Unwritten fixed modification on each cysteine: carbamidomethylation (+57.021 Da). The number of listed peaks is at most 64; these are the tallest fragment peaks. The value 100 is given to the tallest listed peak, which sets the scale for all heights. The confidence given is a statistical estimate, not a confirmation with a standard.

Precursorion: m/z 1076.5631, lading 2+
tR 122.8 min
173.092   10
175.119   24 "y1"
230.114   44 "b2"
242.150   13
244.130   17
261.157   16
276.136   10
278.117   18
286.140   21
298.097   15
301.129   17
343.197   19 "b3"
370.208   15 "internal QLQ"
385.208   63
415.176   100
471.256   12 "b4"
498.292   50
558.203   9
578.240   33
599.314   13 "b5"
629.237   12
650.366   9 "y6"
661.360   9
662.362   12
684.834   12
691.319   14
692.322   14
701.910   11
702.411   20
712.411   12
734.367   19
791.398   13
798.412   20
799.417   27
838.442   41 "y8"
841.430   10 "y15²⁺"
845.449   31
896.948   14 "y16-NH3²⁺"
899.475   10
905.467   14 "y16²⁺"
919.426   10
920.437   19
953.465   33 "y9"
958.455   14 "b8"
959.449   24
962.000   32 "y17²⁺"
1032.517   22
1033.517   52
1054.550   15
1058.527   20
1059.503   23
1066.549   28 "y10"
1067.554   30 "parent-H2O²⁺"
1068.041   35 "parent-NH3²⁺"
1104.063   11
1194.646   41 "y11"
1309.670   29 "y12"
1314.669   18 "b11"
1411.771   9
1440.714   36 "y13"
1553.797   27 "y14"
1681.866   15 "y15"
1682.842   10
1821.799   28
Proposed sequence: TQLQQLMDKLDSTGASFIR (90%)
PTMs: none
Elemental formula: C92H154N26O31S
Calculated monoisotopic mass: 2151.0994 Da
Intensity explained: 39%
Bond coverage: 12 of 18
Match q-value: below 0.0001
From protein: Uncharacterized protein (NEMVEDRAFT_v1g171362, A7SJR5)
Species: Nematostella vectensis
Observed mass: 2151.112 Da
Stretches of unproven order: T1-Q2, S12-T13, G14-I18

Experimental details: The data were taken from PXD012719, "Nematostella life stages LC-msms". The analysed material came from Nematostella vectensis. Protease: trypsin. Note that the data were acquired on Q Exactive with HCD fragmentation.